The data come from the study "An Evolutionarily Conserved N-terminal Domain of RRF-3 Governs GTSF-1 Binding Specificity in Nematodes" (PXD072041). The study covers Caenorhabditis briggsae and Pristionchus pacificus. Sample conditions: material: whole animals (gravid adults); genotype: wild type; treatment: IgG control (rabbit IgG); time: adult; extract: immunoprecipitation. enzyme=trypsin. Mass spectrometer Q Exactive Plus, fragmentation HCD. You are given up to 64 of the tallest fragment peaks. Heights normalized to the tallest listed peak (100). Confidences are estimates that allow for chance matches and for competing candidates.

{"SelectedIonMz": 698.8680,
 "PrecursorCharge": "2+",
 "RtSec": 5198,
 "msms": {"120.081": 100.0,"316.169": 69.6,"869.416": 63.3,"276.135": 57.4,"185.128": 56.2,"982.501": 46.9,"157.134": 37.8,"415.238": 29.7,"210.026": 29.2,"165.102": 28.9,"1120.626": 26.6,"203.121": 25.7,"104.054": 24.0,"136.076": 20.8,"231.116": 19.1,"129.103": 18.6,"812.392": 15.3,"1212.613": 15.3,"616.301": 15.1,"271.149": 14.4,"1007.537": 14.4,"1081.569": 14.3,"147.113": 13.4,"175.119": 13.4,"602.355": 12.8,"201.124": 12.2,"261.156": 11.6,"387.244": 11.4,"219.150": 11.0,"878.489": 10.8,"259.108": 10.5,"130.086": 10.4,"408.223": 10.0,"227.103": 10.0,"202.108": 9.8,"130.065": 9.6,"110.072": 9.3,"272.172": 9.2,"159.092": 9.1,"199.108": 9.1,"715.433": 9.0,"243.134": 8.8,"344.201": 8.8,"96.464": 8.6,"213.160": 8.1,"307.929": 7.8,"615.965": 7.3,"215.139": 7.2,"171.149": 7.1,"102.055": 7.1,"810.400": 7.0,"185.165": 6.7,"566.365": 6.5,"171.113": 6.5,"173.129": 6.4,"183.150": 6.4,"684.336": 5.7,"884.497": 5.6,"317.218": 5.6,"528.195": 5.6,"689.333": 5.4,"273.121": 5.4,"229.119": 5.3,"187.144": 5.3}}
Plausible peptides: {"AIMVLGGAFEFNK": "99%"}
Modifications: none
Calculated monoisotopic mass: 1395.7221 Da
Bond coverage: 9 of 12
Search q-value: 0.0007
Protein: Dnj-29 (WBGene00094457, A0A2A6CEL0)
Location: 247-259
Species: Pristionchus pacificus
Observed mass: 1395.721 Da
Stretches of unproven order: A1-I2, G7-A8, F9-E10
Peak labels: 120.081 [immonium F] | 316.169 [b3] | 869.416 [y8] | 276.135 [int(GAF)] | 185.128 [b2] | 982.501 [y9] | 157.134 [a2] | 415.238 [b4] | 203.121 [int(MV-CO)] | 104.054 [immonium M] | 231.116 [int(MV)] | 129.103 [y1-H2O] | 812.392 [y7] | 1212.613 [y11] | 1081.569 [y10] | 147.113 [y1] | 261.156 [y2] | 387.244 [a4] | 130.086 [y1-NH3] | 408.223 [y3] | 344.201 [int(IMV)] | 213.160 [int(VL)] | 102.055 [immonium E] | 185.165 [int(VL-CO)] | 171.113 [int(LG)] | 684.336 [y5]